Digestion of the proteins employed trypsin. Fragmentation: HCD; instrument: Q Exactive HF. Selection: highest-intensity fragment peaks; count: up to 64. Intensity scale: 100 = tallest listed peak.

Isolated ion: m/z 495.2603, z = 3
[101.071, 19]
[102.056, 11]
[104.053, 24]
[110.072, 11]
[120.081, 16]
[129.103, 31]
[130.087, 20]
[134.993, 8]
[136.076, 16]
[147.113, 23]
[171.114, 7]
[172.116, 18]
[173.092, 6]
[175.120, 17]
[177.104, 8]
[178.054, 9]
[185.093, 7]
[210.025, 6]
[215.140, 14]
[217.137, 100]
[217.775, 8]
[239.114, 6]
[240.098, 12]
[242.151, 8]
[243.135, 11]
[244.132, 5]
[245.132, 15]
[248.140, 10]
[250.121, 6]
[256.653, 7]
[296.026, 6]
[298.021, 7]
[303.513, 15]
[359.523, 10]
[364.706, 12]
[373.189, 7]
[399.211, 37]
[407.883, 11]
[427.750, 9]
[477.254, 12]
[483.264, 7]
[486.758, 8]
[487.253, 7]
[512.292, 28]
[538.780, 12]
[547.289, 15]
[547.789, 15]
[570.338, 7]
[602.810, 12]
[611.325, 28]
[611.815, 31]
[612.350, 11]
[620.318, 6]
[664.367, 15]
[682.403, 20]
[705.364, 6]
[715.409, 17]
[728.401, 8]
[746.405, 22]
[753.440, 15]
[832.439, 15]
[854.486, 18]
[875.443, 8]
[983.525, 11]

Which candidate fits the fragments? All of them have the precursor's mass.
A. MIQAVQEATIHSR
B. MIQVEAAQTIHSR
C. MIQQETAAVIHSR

Answer: C, MIQQETAAVIHSR.

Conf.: very strong, 99%
Assigned peaks: Q immonium = 101.071, E immonium = 102.056, M immonium = 104.053, H immonium = 110.072, int(AV) = 171.114, int(TA) = 173.092, y1 = 175.120, a2 = 217.137, int(IQ) = 242.151, int(TAA) = 244.132, b2 = 245.132, y4-17^2 = 248.140, y4^2 = 256.653, b3 = 373.189, y3 = 399.211, y8^2 = 427.750, y9-18^2 = 483.264, y4 = 512.292, y10-18^2 = 547.289, y10-17^2 = 547.789, b11-18^2 = 602.810, y11-18^2 = 611.325, b11^2 = 611.815, y11^2 = 620.318, y6 = 682.403, y7 = 753.440, y8 = 854.486, y9 = 983.525